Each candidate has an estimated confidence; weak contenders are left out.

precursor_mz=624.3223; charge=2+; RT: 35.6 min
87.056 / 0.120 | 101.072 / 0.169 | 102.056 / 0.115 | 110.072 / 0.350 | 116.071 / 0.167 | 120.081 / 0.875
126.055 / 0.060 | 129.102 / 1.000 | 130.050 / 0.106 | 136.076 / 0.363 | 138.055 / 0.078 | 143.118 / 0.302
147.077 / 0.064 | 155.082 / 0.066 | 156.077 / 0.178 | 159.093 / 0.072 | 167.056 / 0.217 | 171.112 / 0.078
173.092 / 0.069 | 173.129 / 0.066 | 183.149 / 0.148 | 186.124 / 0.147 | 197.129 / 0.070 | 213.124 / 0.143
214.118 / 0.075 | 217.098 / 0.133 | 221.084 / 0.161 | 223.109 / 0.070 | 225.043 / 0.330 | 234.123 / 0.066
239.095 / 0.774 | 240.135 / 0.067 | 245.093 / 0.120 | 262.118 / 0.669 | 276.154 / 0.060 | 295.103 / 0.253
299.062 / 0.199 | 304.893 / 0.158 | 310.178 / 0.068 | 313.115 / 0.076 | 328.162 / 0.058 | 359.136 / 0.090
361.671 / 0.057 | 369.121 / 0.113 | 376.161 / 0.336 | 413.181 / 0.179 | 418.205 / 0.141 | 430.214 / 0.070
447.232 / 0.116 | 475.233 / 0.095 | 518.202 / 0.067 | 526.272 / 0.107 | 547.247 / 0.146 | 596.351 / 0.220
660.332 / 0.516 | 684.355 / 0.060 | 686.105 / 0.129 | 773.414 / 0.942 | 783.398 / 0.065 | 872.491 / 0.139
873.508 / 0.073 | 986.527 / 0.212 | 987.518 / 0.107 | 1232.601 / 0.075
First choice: FNNVIIERDQ (confidence 0.99)
Mods: none; Chemical formula: C54H86N16O18; Precursor error: -0.4 ppm; Matched intensity: 39%; Bond coverage: 7 of 9; Source protein: Tyrosinase copper-binding domain-containing protein (HERILL_LOCUS967, A0A7R8YMN8); Location: 677-686; Taxon: Hermetia illucens; Residues the ladder does not order: F1-N2, R8-D9
Annotation:
m/z 773.414: y(6)
m/z 120.081: immonium F
m/z 262.118: b(2)
m/z 660.332: y(5)
m/z 376.161: b(3)
m/z 101.072: immonium Q
m/z 547.247: y(4)
m/z 418.205: y(3)
m/z 872.491: y(7)
m/z 87.056: immonium N
m/z 245.093: b(2)-NH3
m/z 447.232: a(4)
m/z 102.056: immonium E
m/z 130.050: y(1)-NH3
m/z 475.233: b(4)
m/z 359.136: b(3)-NH3
m/z 234.123: a(2)
m/z 147.077: y(1)
m/z 328.162: internal NNV

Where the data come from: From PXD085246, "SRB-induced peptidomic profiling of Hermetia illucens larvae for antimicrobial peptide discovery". Sample origin: Hermetia illucens. Experimental condition: material: whole larvae; time: fifth-instar larvae, 24 h after challenge; treatment: untreated control; extract: 8 M urea lysate, ultrafiltration filtrate (peptides). Proteolytic digestion was not part of the sample preparation. Mass spectrometer Q Exactive HF-X, fragmentation HCD.